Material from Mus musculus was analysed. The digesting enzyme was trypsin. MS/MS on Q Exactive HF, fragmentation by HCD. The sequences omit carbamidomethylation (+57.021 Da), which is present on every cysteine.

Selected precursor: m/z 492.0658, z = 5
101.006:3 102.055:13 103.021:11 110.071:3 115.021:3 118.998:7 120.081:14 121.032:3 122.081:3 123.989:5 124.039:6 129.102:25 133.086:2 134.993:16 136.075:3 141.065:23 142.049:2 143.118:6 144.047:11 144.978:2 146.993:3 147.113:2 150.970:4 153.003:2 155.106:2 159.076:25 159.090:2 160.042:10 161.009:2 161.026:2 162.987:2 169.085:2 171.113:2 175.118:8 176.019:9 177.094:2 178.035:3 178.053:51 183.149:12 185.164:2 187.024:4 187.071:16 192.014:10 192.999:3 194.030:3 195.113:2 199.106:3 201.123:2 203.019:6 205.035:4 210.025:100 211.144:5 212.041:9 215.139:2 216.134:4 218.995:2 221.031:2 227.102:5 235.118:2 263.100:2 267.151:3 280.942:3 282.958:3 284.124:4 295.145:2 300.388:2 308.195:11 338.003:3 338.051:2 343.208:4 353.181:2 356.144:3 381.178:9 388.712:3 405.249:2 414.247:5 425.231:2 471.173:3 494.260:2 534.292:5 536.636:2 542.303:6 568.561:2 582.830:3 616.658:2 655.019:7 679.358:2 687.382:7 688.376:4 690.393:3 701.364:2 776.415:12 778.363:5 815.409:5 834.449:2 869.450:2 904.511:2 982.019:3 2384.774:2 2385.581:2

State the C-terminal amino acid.
Residue: arginine (R).

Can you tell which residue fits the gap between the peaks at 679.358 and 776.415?
Gap of 97.057 observed, consistent with residue mass 97.053 for proline (P).

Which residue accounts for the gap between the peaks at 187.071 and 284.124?
The observed gap, 97.053, agrees with the residue mass of proline (P), 97.053.

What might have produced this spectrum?
GEPPLPEEDLSKLFKPHQAPAR
Certainty: very high

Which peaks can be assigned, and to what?
175.118 = y1 | 343.208 = y3 | 414.247 = y4 | 542.303 = y5 | 679.358 = y6 | 776.415 = y7 | 388.712 = y7²⁺ | 904.511 = y8 | 582.830 = y10²⁺ | 690.393 = y12²⁺ | 536.636 = y14³⁺ | 982.019 = y17²⁺ | 655.019 = y17³⁺ | 187.071 = b2 | 284.124 = b3 | 381.178 = b4 | 494.260 = b5 | 159.076 = a2 | 353.181 = a4 | 308.195 = int(PPL) | 356.144 = int(PEE) | 405.249 = int(PPLP) | 471.173 = int(PEED) | 534.292 = int(PPLPE) | 102.055 = immonium E | 110.071 = immonium H | 120.081 = immonium F

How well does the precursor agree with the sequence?
Computed m/z 492.0645, giving +2.7 ppm error.

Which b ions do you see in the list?
b2, b3, b4 and b5.

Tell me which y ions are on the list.
y1, y3, y4, y5, y6, y7, y8, y10, y12, y14 and y17.

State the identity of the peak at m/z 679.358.
The ion at m/z 679.358 is y6, corresponding to the last 6 residues (HQAPAR), charge 1+.